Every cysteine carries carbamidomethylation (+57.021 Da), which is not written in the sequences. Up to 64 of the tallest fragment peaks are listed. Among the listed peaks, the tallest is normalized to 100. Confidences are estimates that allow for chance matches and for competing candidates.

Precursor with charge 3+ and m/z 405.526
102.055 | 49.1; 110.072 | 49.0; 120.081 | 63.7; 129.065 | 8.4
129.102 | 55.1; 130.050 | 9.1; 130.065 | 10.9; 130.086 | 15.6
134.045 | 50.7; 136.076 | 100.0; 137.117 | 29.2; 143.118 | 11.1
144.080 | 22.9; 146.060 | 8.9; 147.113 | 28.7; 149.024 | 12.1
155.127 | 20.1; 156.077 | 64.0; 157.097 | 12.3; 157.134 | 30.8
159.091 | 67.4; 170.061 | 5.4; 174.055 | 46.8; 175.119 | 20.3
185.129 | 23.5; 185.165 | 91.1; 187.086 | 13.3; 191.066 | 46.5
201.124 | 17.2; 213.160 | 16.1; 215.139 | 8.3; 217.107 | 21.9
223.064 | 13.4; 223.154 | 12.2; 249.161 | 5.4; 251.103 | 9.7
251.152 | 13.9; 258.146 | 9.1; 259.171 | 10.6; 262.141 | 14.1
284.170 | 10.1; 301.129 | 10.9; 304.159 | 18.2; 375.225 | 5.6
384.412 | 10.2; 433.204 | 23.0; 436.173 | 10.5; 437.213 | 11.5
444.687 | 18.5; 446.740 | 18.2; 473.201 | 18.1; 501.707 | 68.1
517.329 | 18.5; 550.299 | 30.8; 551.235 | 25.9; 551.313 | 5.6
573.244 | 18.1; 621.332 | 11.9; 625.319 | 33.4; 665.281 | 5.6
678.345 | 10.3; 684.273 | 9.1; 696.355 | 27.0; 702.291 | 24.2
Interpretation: IVGGWECEKH
Certainty: 99%
Close rivals: n/a
Formula: C53H79N15O16S
Theoretical neutral mass: 1213.5550 Da
Matched intensity: 35%
Bonds covered: 8 of 9
Order not shown by the fragments: C7-E8
Ions assigned:
- E immonium, 102.055
- H immonium, 110.072
- y1, 156.077
- W immonium, 159.091
- a2, 185.165
- b2, 213.160
- y2, 284.170
- internal GGW, 301.129
- y6-NH3^2, 436.173
- y6^2, 444.687
- y7^2, 473.201
- y8^2, 501.707
- y9^2, 551.235
- y4, 573.244
- y5-H2O, 684.273
- y5, 702.291

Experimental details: Organism: Homo sapiens. Sample conditions: material: prostate tissue (FFPE); method: Super-SILAC spike-in, Q Exactive; extract: whole cell protein extract, FASP, SAX fractionated. Acquired with HCD fragmentation.